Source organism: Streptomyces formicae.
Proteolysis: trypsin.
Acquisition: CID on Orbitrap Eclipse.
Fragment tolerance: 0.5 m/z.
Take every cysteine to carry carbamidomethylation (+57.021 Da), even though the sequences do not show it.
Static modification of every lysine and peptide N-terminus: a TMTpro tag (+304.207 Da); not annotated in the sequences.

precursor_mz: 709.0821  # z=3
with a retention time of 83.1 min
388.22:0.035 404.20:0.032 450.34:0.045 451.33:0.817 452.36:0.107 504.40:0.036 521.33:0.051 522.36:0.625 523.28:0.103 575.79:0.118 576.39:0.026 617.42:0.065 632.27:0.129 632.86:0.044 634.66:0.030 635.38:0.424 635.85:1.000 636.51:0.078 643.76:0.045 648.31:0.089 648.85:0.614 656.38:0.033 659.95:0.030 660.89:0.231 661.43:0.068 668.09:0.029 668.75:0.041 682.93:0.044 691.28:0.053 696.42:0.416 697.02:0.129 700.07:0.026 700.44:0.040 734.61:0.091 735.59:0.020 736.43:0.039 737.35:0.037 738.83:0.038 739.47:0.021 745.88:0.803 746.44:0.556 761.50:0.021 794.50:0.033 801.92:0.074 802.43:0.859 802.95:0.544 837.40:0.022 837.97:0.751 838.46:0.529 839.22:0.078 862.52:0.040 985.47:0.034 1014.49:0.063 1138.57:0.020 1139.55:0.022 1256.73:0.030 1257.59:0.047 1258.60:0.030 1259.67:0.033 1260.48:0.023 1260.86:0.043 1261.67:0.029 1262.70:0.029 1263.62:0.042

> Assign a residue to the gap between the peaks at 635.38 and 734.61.
Subtraction gives 99.23, which matches the residue mass of valine (V) (99.07).

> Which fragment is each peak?
451.33 y1 | 522.36 y2 | 635.38 y3 | 734.61 y4 | 862.52 y6 | 736.43 b4 | 837.40 b5 | 575.79 b8²⁺ | 1263.62 b9 | 632.27 b9²⁺ | 660.89 b10²⁺ | 696.42 b11²⁺ | 745.88 b12²⁺ | 802.43 b13²⁺ | 837.97 b14²⁺ | 617.42 y3-H2O | 452.36 y1 iso1 | 523.28 y2 iso1 | 735.59 y4 iso1

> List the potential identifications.
CSAITQNALGAVLAK [firm, 99%]

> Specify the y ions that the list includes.
y1, y2, y3, y4 and y6.

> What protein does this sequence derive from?
Uncharacterized protein (KY5_4825c, A0A291QEH3), residues 152 to 166.

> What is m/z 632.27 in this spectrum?
The peak at m/z 632.27 is the ion b9²⁺, which here means the first 9 residues (CSAITQNAL), charge 2+.